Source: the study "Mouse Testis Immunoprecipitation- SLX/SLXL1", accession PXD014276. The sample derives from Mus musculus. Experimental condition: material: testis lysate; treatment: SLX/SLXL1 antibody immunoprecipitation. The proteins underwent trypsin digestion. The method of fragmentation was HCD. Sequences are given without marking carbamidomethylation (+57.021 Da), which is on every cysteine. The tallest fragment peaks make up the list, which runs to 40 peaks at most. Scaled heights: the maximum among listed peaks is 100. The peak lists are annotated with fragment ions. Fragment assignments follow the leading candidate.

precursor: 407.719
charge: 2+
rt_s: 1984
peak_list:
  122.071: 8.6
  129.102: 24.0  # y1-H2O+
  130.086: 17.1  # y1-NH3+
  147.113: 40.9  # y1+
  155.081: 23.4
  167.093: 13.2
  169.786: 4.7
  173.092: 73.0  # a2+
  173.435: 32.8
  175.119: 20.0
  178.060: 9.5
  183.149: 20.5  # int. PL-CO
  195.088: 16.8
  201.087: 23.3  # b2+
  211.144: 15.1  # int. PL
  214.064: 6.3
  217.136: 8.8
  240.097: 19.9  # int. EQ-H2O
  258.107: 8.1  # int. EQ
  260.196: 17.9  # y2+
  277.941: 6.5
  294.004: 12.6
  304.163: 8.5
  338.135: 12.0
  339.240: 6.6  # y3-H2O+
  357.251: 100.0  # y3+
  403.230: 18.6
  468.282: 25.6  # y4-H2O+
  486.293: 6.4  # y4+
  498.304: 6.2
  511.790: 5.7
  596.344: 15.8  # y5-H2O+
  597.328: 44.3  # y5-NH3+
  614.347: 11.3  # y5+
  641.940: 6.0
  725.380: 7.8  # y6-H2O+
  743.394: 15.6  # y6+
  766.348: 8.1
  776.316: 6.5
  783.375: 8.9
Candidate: AEQEPLK
Estimated confidence: secure
Theoretical neutral mass: 813.4232 Da
Bond coverage: 6 of 6
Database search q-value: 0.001
Source protein: WD repeat-containing protein 62 (Wdr62, Q3U3T8)
Location: 868-874
Observed mass: 813.423 Da
Order taken from the database: none